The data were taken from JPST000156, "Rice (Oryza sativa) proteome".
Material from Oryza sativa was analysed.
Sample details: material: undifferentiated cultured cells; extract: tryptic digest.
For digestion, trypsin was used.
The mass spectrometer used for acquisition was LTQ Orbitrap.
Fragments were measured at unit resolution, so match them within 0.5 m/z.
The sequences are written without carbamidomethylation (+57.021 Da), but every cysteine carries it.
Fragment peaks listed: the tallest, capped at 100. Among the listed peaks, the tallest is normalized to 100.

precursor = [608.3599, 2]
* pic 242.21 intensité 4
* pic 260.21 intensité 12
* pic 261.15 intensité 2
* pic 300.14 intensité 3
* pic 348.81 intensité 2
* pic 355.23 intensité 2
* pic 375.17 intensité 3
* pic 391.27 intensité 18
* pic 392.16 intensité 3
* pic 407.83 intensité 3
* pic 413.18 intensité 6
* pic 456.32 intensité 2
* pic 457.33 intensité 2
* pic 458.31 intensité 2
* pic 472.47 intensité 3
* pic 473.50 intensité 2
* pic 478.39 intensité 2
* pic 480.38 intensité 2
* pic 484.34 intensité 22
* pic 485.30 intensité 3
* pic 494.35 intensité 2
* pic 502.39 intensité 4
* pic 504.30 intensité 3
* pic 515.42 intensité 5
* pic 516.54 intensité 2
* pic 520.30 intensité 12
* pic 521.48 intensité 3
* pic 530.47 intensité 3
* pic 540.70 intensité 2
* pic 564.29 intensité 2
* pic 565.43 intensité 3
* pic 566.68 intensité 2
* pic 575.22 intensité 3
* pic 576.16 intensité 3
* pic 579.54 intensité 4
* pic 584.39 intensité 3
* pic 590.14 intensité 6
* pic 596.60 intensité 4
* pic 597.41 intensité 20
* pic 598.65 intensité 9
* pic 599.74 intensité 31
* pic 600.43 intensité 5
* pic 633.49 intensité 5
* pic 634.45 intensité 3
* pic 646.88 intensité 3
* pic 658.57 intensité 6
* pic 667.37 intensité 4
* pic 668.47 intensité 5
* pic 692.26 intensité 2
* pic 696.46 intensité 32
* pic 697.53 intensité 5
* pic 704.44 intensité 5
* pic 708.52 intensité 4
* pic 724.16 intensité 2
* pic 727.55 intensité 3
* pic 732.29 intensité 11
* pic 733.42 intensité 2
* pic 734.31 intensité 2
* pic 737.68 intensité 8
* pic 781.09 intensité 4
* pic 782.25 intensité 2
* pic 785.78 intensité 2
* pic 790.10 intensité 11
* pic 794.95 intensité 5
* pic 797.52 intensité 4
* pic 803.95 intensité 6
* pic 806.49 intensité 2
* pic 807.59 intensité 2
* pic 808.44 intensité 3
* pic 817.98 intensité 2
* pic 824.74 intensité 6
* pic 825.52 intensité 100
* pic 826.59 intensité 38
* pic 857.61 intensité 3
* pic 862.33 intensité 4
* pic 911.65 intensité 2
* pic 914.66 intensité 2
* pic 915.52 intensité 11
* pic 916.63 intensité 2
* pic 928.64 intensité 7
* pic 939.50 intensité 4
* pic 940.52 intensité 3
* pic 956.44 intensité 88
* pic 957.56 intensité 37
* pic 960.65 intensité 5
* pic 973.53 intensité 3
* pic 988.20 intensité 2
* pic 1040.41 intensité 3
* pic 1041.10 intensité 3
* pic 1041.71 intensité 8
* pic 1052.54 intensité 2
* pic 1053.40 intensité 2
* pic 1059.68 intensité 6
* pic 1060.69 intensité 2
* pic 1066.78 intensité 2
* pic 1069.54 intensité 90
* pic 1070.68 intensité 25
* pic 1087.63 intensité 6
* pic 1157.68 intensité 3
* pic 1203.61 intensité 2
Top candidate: RVVEIVEMLK
Assignment confidence: secure
Mass error: -0.4 ppm
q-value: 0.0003
Labelled peaks:
m/z 825.52: b7
m/z 1069.54: b9
m/z 956.44: b8
m/z 826.59: b7 iso1
m/z 957.56: b8 iso1
m/z 696.46: b6
m/z 599.74: parent-H2O²⁺
m/z 1070.68: b9 iso1
m/z 484.34: b4
m/z 597.41: b5
m/z 391.27: y3
m/z 260.21: y2
m/z 520.30: y4
m/z 732.29: y6
m/z 1059.68: y9
m/z 668.47: a6
m/z 960.65: y8
m/z 697.53: b6 iso1
m/z 797.52: a7
m/z 242.21: y2-H2O
m/z 939.50: b8-NH3
m/z 808.44: b7-NH3
m/z 392.16: y3 iso1
m/z 521.48: y4 iso1
m/z 940.52: b8-NH3 iso1
m/z 485.30: b4 iso1
m/z 1052.54: b9-NH3
m/z 733.42: y6 iso1
m/z 456.32: a4
m/z 355.23: b3
m/z 1060.69: y9 iso1